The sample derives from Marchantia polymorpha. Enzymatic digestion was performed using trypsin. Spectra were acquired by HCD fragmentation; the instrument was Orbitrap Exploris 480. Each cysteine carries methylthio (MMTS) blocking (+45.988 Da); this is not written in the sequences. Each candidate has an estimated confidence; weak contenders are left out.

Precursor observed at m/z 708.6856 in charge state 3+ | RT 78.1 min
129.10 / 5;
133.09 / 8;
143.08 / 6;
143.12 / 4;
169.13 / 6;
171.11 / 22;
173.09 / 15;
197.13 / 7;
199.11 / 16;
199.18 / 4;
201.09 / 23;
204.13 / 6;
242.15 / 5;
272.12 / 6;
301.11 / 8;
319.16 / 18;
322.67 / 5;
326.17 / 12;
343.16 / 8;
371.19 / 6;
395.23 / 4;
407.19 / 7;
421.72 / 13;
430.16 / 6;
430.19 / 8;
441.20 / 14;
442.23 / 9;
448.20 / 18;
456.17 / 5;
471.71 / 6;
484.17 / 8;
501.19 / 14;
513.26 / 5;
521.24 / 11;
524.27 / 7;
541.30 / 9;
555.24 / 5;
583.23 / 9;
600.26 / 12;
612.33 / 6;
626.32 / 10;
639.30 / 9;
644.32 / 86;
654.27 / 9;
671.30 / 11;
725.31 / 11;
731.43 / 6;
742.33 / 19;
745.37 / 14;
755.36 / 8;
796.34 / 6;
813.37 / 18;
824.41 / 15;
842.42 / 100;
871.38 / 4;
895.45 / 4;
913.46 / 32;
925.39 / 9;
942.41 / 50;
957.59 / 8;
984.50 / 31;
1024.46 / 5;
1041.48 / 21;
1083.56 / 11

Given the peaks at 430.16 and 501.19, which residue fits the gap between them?
The step is 71.03; alanine (A) has residue mass 71.04 and matches it.

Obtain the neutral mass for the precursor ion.
Computed: 2123.035 Da. Method: (m/z − 1.00728) × 3.

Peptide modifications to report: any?
Yes, the following: deamidation on N20.

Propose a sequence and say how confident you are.
1) AEDNAVAAAEVVAAPTPVEN(deam)GK (near certain)

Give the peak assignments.
- y8, 842.42
- y6, 644.32
- b10, 942.41
- y9, 913.46
- y10, 984.50
- b2, 201.09
- internal AV, 171.11
- b11, 1041.48
- b8, 742.33
- y4, 448.20
- b9, 813.37
- y3, 319.16
- internal PT, 199.11
- y8-H2O, 824.41
- a2, 173.09
- b5, 501.19
- y7, 745.37
- internal PVEN(deam), 441.20
- y8++, 421.72
- internal PVE, 326.17
- b6, 600.26
- b7, 671.30
- b8-NH3, 725.31
- y11, 1083.56
- y6-H2O, 626.32
- b10-NH3, 925.39
- b7-NH3, 654.27
- b6-NH3, 583.23
- internal PTPVEN(deam), 639.30
- internal AAAE, 343.16
- b5-NH3, 484.17
- y4-H2O, 430.19
- internal DNA, 301.11
- internal PV, 197.13
- internal PTPVE, 524.27
- internal PV-CO, 169.13
- y2, 204.13
- b4, 430.16
- internal AAE, 272.12
- b9-NH3, 796.34
- internal AA, 143.08
- internal AAEV, 371.19
- b11-NH3, 1024.46
- y6++, 322.67
- internal AVA, 242.15
- y1-H2O, 129.10
- internal AV-CO, 143.12
- y9-H2O, 895.45
- internal PTPV, 395.23